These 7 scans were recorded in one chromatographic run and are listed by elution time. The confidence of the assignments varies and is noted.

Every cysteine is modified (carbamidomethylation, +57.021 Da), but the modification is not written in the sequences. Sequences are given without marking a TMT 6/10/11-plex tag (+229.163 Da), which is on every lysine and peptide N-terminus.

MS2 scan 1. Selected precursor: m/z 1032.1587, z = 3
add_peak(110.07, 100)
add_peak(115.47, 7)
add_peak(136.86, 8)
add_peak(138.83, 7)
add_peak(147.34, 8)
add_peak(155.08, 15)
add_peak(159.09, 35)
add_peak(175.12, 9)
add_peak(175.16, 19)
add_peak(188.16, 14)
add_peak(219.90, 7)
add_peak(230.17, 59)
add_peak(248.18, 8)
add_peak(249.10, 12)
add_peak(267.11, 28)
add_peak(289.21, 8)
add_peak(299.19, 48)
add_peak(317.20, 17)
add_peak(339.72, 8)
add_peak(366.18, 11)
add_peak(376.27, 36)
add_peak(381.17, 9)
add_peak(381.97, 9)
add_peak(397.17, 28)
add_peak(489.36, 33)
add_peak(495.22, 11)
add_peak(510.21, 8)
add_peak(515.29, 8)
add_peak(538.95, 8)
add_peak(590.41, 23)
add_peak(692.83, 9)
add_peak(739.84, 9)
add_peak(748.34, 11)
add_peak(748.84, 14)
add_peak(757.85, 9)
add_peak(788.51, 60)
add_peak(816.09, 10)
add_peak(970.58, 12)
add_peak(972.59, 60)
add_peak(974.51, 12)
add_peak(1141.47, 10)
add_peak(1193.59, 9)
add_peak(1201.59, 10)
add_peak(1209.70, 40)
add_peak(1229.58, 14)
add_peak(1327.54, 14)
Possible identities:
1) S[+79.9663]PGSGSQSSGWHEVEPGM[+15.9949]PSPTTLK (leaning)
2) SPGS[+79.9663]GSQSSGWHEVEPGM[+15.9949]PSPTTLK (doubtful)
The fragments leave the site open.
Explained peaks for the leading candidate:
mz,ion
376.27,y1 +K
489.36,y2 +L
590.41,y3 +T
788.51,y5 +PT
972.59,y7 +PS
397.17,b1 +S[+79.9663]
1141.47,b10
1327.54,b11 +W
1209.70,y10-CH4SO
1229.58,b11-H3PO4
748.34,b13-H3PO4++
155.08,int PG
249.10,int HE-H2O
267.11,int HE
366.18,int HEV
381.17,int GWH
495.22,int HEVE
510.21,int GWHE
110.07,immonium H
159.09,immonium W
230.17,cleaved tag
748.84,b13-H3PO4++ isotope

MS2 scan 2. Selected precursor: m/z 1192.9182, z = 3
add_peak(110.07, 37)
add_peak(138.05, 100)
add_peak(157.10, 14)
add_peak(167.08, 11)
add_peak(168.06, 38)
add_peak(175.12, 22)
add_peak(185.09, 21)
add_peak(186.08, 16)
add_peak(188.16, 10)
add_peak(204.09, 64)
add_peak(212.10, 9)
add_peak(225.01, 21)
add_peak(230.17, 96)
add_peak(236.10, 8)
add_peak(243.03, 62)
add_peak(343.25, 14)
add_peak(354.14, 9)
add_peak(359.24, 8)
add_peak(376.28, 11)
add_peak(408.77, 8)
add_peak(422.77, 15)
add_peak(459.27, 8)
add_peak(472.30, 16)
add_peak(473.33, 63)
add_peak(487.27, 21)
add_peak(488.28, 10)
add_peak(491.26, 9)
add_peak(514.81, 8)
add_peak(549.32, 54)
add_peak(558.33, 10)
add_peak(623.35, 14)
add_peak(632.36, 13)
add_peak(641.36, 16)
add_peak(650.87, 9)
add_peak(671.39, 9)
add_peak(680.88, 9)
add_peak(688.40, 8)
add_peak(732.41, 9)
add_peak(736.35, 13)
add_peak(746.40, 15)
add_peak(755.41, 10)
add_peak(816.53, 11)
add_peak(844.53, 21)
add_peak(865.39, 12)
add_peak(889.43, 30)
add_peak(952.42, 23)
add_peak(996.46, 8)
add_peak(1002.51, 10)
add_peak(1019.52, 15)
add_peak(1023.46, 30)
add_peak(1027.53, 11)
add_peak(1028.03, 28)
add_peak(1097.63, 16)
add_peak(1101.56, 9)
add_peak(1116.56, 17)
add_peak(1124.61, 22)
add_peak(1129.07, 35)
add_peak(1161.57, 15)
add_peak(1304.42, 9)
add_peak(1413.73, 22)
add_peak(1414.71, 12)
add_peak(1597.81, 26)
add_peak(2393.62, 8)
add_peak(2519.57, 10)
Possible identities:
1) QEKPSS[+79.9663]PSPMPSSTPSPSLNLGNTEEAIR (leaning)
2) QEKPSSPS[+79.9663]PMPSSTPSPSLNLGNTEEAIR (doubtful)
The fragments leave the site open.
Protein's organism: Homo sapiens
Explained peaks for the leading candidate:
mz,ion
175.12,y1 +R
359.24,y3 +AI
488.28,y4 +E
889.43,y8
1002.51,y9 +L
1116.56,y10 +N
1413.73,y13 +PSL
1597.81,y15 +PS
487.27,b2 +QE
844.53,b3 +K
422.77,b3++
514.81,b5++ +PS
1097.63,b6-H3PO4
549.32,b6-H3PO4++
641.36,b8-H3PO4++
755.41,b10-H3PO4++
459.27,a2
816.53,a3
671.39,int EKPS
230.17,cleaved tag

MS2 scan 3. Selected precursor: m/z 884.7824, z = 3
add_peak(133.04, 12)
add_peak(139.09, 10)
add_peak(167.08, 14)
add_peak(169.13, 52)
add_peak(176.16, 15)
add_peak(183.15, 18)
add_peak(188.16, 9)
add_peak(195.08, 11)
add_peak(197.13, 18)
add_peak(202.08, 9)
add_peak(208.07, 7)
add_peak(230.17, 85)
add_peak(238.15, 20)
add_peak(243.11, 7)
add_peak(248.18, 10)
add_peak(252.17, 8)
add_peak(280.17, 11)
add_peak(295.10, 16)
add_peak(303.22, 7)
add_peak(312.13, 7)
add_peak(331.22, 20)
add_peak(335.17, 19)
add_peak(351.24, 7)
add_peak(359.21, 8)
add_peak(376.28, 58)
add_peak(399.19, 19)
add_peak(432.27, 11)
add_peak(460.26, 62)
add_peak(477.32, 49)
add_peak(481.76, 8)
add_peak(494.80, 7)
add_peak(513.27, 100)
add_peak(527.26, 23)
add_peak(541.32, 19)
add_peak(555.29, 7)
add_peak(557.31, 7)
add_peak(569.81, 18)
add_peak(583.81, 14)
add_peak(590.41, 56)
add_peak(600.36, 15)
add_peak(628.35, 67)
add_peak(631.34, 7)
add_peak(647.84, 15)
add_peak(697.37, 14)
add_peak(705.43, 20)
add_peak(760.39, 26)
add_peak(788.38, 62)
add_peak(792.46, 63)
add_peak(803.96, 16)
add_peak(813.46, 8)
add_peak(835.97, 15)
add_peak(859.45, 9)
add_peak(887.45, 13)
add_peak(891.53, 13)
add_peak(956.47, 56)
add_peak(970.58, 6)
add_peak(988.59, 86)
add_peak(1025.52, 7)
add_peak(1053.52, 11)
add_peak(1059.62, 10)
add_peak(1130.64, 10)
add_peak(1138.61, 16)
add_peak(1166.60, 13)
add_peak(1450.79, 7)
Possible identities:
1) TEPACVS[+79.9663]PIQNSAPVSDLTK (confident)
PTMs: phosphorylation on S7 | Matched intensity: 66% | Cleavages seen: 14 of 19 | Protein's organism: Homo sapiens | Residues whose order the peaks leave open: S7-S12
Explained peaks:
mz,ion
376.28,y1 +K
477.32,y2 +T
590.41,y3 +L
705.43,y4 +D
792.46,y5 +S
891.53,y6 +V
988.59,y7 +P
494.80,y7++
1059.62,y8 +A
331.22,b1 +T
460.26,b2 +E
557.31,b3 +P
628.35,b4 +A
788.38,b5 +C
887.45,b6 +V
970.58,y7-H2O
956.47,b7-H3PO4
1053.52,b8-H3PO4
1166.60,b9-H3PO4
303.22,a1
432.27,a2
600.36,a4
760.39,a5
859.45,a6
169.13,int PV-CO
197.13,int PV
202.08,int NS
243.11,int QN
399.19,int PVSD
133.04,immonium C(cam)
230.17,cleaved tag

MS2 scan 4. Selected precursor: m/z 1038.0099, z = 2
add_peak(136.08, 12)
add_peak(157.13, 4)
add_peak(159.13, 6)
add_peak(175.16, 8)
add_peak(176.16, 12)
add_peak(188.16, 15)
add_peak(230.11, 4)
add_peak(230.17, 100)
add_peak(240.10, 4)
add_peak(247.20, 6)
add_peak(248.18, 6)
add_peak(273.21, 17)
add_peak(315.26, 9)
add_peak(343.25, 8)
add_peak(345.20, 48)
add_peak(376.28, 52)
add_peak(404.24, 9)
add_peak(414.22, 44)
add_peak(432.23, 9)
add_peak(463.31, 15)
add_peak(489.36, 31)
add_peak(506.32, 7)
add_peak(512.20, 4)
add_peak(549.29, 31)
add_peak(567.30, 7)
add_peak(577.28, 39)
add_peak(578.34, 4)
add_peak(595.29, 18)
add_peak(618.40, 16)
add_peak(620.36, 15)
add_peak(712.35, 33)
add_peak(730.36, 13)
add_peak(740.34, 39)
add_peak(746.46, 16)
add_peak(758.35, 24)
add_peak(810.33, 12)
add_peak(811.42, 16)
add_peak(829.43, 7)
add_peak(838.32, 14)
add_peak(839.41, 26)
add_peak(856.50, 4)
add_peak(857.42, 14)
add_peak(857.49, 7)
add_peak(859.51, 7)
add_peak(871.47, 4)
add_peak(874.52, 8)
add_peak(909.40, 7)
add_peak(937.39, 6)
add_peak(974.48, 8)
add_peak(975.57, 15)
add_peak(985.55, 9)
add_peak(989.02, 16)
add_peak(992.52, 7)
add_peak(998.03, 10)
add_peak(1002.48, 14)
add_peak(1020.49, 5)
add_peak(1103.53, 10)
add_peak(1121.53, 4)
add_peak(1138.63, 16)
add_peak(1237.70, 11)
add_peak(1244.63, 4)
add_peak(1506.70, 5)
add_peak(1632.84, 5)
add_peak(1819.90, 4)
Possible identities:
1) DS[+79.9663]YYVYTQQELK (confident)
PTMs: phosphorylation on S2 | Matched intensity: 60% | Cleavages seen: 10 of 11 | Protein's organism: Homo sapiens | Residues whose order the peaks leave open: none
Explained peaks:
mz,ion
376.28,y1 +K
489.36,y2 +L
618.40,y3 +E
746.46,y4 +Q
874.52,y5 +Q
975.57,y6 +T
1138.63,y7 +Y
1237.70,y8 +V
345.20,b1 +D
512.20,b2 +S[+79.9663]
838.32,b4 +YY
937.39,b5 +V
856.50,y5-H2O
857.49,y5-NH3
1632.84,y11-H3PO4
414.22,b2-H3PO4
577.28,b3-H3PO4
740.34,b4-H3PO4
839.41,b5-H3PO4
1002.48,b6-H3PO4
1103.53,b7-H3PO4
810.33,a4
909.40,a5
989.02,parent-H3PO4++
230.11,int TQ
136.08,immonium Y
230.17,cleaved tag

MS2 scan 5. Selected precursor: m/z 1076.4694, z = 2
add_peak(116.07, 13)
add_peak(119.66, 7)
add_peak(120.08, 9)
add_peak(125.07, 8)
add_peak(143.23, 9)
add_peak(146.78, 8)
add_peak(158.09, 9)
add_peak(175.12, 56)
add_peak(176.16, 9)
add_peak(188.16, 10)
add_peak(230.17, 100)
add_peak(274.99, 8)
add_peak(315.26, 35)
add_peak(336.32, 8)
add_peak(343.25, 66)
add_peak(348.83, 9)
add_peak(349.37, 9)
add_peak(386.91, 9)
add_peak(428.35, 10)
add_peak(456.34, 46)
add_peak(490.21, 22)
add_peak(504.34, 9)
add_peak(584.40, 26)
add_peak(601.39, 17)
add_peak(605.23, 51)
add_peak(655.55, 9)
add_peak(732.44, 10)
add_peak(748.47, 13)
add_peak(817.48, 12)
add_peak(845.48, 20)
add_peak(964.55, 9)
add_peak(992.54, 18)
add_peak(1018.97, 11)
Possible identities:
1) LLQTCFSSPADDS[+79.9663]MDR (confident)
PTMs: phosphorylation on S13 | Matched intensity: 74% | Cleavages seen: 6 of 15 | Protein's organism: Homo sapiens | Residues whose order the peaks leave open: T4-C5, S7-D15
Explained peaks:
mz,ion
175.12,y1 +R
343.25,b1 +L
456.34,b2 +L
584.40,b3 +Q
845.48,b5 +TC
992.54,b6 +F
158.09,y1-NH3
490.21,y4-H3PO4
605.23,y5-H3PO4
315.26,a1
428.35,a2
817.48,a5
964.55,a6
120.08,immonium F
230.17,cleaved tag

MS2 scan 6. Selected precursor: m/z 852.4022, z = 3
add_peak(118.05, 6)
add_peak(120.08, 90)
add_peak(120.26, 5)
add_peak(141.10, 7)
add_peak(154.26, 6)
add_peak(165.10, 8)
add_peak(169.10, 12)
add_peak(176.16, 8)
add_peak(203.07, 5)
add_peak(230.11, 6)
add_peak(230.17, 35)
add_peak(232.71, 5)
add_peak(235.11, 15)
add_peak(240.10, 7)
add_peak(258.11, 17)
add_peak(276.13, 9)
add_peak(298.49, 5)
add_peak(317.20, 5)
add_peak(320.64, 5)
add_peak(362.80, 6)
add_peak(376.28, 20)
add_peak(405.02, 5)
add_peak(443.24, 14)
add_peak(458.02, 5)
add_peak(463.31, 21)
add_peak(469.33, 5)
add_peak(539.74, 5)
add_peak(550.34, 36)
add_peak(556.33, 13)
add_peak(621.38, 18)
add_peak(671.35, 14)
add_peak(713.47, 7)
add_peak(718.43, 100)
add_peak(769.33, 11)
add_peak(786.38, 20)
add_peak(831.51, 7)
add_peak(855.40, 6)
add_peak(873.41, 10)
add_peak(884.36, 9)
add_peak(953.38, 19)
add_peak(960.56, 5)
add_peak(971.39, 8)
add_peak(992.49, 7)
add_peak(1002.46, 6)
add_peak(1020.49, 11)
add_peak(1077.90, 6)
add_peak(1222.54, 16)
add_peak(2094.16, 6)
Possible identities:
1) SGS[+79.9663]LDDSFSDFQELPASSK (confident)
PTMs: phosphorylation on S3 | Matched intensity: 83% | Cleavages seen: 11 of 18 | Protein's organism: Homo sapiens | Residues whose order the peaks leave open: G2-D5, F8-Q12
Explained peaks:
mz,ion
376.28,y1 +K
463.31,y2 +S
550.34,y3 +S
621.38,y4 +A
718.43,y5 +P
831.51,y6 +L
960.56,y7 +E
317.20,b1 +S
769.33,b5
884.36,b6 +D
971.39,b7 +S
443.24,b3-H3PO4
556.33,b4-H3PO4
671.35,b5-H3PO4
786.38,b6-H3PO4
873.41,b7-H3PO4
953.38,b7-H2O
1020.49,b8-H3PO4
1222.54,b10-H3PO4
141.10,int PA-CO
169.10,int PA
203.07,int DS
230.11,int QE-CO
235.11,int SF
240.10,int QE-H2O
258.11,int QE
276.13,int FQ
120.08,immonium F
230.17,cleaved tag

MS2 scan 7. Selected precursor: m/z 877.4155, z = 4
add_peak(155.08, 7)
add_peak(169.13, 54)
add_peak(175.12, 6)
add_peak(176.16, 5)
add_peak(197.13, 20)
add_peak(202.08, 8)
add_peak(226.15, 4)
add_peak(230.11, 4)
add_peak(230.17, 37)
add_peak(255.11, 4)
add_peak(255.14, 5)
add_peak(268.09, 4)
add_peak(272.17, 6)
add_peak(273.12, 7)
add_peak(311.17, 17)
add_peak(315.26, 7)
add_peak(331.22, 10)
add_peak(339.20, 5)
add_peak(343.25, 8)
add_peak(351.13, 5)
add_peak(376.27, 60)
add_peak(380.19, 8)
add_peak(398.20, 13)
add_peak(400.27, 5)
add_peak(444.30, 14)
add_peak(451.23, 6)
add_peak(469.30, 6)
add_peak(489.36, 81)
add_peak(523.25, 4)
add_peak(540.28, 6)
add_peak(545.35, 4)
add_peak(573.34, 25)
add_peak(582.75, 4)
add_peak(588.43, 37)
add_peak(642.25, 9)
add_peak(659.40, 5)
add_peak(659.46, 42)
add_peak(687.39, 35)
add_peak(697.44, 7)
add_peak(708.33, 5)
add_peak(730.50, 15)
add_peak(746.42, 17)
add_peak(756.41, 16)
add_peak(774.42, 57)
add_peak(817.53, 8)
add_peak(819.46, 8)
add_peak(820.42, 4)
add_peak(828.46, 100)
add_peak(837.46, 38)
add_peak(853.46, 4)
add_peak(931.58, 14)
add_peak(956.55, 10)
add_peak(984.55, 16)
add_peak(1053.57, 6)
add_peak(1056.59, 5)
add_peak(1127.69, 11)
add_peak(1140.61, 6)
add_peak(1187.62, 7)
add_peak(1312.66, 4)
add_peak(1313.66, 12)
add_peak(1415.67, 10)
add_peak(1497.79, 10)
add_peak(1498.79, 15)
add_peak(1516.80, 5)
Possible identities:
1) TLENSPIS[+79.9663]SCDTS[+79.9663]DTEGPVPVNSAAVLK (doubtful)
2) TLENSPIS[+79.9663]SCDTSDT[+79.9663]EGPVPVNSAAVLK (doubtful)
3) TLENSPIS[+79.9663]SCDT[+79.9663]SDTEGPVPVNSAAVLK (doubtful)
4) TLENSPISS[+79.9663]CDTS[+79.9663]DTEGPVPVNSAAVLK (doubtful)
The fragments leave the site open.
Explained peaks for the leading candidate:
mz,ion
376.27,y1 +K
489.36,y2 +L
588.43,y3 +V
659.46,y4 +A
730.50,y5 +A
817.53,y6 +S
931.58,y7 +N
1127.69,y9 +PV
331.22,b1 +T
444.30,b2 +L
573.34,b3 +E
687.39,b4 +N
774.42,b5 +S
984.55,b7 +PI
756.41,b5-H2O
853.46,b6-H2O
1053.57,b8-H3PO4
1140.61,b9-H3PO4
1415.67,b11-H3PO4
545.35,a3
659.40,a4
746.42,a5
956.55,a7
155.08,int GP
169.13,int PV-CO
197.13,int PV
202.08,int NS
230.11,int SAA
255.11,int NSA-H2O
273.12,int NSA
311.17,int PVN
398.20,int PVNS
540.28,int PVNSAA
230.17,cleaved tag

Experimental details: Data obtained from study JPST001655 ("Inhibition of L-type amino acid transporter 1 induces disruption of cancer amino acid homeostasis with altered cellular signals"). Species of origin: Homo sapiens. Experimental condition: material: biliary tract cancer cells; strain: KKU-100; time: 30 min; extract: Fe(III)-IMAC phosphopeptide enrichment. The digest was prepared with trypsin. MS instrument: Q Exactive.